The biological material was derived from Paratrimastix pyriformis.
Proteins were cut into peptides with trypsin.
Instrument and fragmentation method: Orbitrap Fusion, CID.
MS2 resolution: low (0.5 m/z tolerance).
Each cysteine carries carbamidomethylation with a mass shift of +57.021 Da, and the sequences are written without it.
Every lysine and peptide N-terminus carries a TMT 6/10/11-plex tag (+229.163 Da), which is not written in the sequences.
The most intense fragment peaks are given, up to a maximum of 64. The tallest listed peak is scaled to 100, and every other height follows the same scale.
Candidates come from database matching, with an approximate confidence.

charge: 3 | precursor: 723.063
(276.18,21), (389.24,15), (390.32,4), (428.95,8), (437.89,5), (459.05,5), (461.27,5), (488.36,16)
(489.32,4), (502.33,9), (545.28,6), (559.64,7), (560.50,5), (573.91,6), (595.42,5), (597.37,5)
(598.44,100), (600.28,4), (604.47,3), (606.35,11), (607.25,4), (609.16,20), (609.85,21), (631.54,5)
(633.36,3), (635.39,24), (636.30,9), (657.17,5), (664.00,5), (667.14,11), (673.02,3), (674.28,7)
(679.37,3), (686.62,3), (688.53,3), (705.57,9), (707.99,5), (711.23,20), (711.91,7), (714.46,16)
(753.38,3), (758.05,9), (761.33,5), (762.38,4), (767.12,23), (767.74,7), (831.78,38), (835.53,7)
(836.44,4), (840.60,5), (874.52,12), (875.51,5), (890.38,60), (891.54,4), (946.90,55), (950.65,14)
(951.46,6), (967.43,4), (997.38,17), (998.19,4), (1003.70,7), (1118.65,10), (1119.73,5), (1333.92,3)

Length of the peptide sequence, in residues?
It contains 17 residues.

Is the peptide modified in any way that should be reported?
No, none.

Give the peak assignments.
276.18 y2 | 389.24 y3 | 488.36 y4 | 635.39 y5 | 835.53 y7 | 950.65 y8 | 545.28 b3 | 674.28 b4 | 761.33 b5 | 874.52 b6 | 1003.70 b7 | 502.33 b7^2+ | 1118.65 b8 | 609.16 b9^2+ | 667.14 b10^2+ | 767.12 b12^2+ | 840.60 b13^2+ | 890.38 b14^2+ | 946.90 b15^2+ | 997.38 b16^2+ | 714.46 b11-H2O^2+ | 758.05 b12-H2O^2+ | 831.78 b13-H2O^2+ | 390.32 y3 13C | 489.32 y4 13C | 636.30 y5 13C | 836.44 y7 13C | 875.51 b6 13C | 951.46 y8 13C | 1119.73 b8 13C

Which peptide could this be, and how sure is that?
TTIESIEDVDLSFVLTR
Match probability: 99%

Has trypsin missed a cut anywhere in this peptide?
There are none.

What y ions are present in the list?
y2, y3, y4, y5, y7 and y8.

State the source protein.
Hypoxia up-regulated protein 1 (PAPYR_1674, A0ABQ8UYX5), residues 391 to 407.

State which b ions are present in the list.
b3, b4, b5, b6, b7, b8, b9, b10, b12, b13, b14, b15 and b16.